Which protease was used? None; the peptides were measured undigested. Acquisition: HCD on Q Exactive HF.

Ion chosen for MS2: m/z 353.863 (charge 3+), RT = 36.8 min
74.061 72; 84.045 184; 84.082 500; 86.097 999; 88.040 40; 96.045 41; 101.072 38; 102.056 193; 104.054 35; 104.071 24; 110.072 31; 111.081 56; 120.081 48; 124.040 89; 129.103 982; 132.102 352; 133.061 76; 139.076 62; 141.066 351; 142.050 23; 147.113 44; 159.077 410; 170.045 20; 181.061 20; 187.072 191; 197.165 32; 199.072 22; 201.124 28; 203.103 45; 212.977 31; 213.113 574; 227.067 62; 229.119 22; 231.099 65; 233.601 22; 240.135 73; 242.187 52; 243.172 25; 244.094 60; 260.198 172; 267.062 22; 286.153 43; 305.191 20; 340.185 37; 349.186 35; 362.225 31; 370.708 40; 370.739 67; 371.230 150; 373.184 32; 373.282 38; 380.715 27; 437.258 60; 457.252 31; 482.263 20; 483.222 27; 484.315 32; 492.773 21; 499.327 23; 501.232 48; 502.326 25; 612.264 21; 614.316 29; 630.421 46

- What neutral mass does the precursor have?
  1058.567 Da, the result of (m/z minus 1.00728) times 3.

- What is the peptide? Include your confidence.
  GEDQKEIKI 0.99

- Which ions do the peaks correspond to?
  - 132.102: y1
- 260.198: y2
- 373.282: y3
- 502.326: y4
- 630.421: y5
- 437.258: y7^2
- 187.072: b2
- 242.187: y2-18
- 243.172: y2-17
- 484.315: y4-18
- 370.739: y6-18^2
- 371.230: y6-17^2
- 492.773: y8-18^2
- 159.077: a2
- 499.327: int(KEIK)
- 501.232: int(EDQK)
- 84.045: E-18 immonium
- 84.082: K-17 immonium
- 86.097: L/I immonium
- 88.040: D immonium
- 101.072: Q immonium
- 102.056: E immonium

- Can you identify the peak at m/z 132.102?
  The ion observed at m/z 132.102 is y1. It represents the last residue (I), charge 1+.